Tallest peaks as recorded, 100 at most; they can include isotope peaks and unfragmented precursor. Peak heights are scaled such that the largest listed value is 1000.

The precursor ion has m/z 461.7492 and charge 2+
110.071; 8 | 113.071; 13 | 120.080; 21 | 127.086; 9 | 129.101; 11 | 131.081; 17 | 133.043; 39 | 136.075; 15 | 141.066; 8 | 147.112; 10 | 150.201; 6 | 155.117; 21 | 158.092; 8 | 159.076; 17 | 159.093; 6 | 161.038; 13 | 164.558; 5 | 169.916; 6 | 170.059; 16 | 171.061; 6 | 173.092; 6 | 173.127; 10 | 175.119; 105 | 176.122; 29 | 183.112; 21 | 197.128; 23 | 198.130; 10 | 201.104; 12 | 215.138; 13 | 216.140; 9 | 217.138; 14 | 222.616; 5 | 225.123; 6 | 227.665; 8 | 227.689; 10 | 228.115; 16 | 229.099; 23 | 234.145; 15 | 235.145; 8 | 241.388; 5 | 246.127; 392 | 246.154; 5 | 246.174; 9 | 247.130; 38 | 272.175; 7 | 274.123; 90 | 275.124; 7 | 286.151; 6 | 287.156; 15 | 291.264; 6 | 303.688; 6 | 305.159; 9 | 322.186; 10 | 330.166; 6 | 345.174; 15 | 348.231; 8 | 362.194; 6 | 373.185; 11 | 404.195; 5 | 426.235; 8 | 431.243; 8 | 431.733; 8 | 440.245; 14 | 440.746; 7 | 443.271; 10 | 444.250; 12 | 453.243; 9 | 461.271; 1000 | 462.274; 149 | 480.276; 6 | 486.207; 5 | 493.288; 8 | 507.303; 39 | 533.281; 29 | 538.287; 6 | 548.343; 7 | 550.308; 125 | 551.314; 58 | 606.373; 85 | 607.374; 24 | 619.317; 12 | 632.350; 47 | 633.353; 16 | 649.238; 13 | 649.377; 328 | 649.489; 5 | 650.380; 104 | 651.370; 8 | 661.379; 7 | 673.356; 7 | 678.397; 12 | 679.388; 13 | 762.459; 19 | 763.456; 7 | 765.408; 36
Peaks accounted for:
246.127,a2
649.377,y5
550.308,y4
175.119,y1
650.380,y5 iso1
274.123,b2
551.314,y4 iso1
632.350,y5-NH3
133.043,a1
247.130,a2 iso1
176.122,y1 iso1
533.281,y4-NH3
120.080,Imm-F
762.459,y6
633.353,y5-NH3 iso1
373.185,b3
322.186,y2
305.159,y2-NH3
493.288,y3
158.092,y1-NH3
763.456,y6 iso1
275.124,b2 iso1
Sequences that fit: {"C[Carbamidomethyl]IVGK[Carbamyl]FR": "90%"}
Modified residues: carbamidomethylation on C1 and carbamylation on K5
Formula: C40H67N13O10S
Error: -1.7 ppm
Explained intensity: 43%
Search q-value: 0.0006

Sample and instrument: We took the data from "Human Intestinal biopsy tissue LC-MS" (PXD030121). The biological material was derived from Homo sapiens. The sample: material: colon biopsy tissue; clinical group: severe ulcerative colitis; treatment: none (no infliximab history). Digested with trypsin. Precursors were fragmented using HCD; instrument: Orbitrap Exploris 480.